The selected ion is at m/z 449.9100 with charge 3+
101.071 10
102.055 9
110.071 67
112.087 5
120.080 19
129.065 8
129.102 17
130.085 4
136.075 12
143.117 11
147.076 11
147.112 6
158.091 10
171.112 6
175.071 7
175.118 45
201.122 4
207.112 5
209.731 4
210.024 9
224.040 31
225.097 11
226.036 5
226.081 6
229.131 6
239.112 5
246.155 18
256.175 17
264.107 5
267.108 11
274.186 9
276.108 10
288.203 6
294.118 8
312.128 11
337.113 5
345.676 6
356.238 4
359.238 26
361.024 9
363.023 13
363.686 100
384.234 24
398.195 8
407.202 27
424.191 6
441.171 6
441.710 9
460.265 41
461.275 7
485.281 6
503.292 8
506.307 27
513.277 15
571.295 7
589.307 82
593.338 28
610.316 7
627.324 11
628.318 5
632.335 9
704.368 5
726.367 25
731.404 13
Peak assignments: 175.118 is y1, 593.338 is y5, 506.307 is y4, 359.238 is y3, 384.234 is b3, 120.080 is b2-NH3^2, 246.155 is y2, 256.175 is b2, 513.277 is b4, 627.324 is b5, 101.071 is imm Q, 158.091 is y1-NH3, 102.055 is imm E, 485.281 is a4, 229.131 is y2-NH3, 112.087 is imm R-NH3, 704.368 is y6-NH3, 356.238 is a3
Top hit: RVQENQSFIAR
Reliability: very strong
Other possibilities: none found
Mods: none | Formula: C57H94N20O18 | Calculated mass: 1346.7055 Da | Backbone bonds with an ion: 9 of 10 | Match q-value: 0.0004 | Measured neutral mass: 1346.708 Da | Stretches of unproven order: R1-V2

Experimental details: The digestion used trypsin. Instrument | Q Exactive HF.